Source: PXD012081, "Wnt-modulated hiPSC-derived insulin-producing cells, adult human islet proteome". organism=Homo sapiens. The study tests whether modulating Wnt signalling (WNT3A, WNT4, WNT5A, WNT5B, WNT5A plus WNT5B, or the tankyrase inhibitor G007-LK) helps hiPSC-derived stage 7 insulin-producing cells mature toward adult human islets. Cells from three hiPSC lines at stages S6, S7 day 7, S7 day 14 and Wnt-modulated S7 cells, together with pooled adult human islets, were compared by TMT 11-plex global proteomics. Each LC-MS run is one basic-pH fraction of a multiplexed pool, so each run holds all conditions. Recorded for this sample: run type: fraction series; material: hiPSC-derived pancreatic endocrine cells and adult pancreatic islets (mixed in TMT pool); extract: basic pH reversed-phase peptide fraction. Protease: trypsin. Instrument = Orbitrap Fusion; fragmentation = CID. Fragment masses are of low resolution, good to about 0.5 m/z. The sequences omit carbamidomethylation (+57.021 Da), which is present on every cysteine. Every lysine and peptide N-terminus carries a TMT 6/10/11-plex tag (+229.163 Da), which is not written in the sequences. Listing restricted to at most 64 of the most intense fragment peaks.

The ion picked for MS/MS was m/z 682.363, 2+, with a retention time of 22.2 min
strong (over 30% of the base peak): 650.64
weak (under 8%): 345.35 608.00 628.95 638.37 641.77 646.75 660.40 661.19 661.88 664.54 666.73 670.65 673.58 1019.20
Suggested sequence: M[+15.9949]SQQVAELGR (low)
Fragment matches:
  673.58 precursor-H2O++